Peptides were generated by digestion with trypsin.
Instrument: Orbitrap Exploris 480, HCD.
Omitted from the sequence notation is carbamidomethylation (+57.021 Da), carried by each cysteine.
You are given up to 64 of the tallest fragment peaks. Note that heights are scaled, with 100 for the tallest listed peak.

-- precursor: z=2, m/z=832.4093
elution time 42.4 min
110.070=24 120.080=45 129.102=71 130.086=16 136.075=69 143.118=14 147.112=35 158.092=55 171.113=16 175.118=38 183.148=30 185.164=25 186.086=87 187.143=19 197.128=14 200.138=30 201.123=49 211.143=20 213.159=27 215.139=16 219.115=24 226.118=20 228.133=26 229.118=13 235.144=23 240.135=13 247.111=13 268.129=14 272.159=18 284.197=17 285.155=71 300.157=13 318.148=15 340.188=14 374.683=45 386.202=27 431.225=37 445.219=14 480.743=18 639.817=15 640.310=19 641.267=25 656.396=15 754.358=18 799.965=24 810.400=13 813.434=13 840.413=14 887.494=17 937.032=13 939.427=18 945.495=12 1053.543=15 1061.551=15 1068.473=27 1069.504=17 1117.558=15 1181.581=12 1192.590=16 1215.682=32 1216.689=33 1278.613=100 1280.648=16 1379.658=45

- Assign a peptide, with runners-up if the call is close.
  NAVTPIENALSDYEK, confident, 99%

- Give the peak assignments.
  129.102 y1-H2O
130.086 y1-NH3
136.075 imm Y
147.112 y1
158.092 a2
186.086 b2
268.129 b3-NH3
272.159 AVT internal
285.155 b3
340.188 PIE internal
386.202 b4
639.817 y11²⁺
641.267 y5
754.358 y6
939.427 y8
1068.473 y9
1278.613 y11
1379.658 y12

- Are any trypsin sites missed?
  No, none.

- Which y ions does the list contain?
  y1, y5, y6, y8, y9, y11 and y12.

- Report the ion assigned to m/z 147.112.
  The ion y1 gives the peak at m/z 147.112; it corresponds to the last residue (K), charge 1+.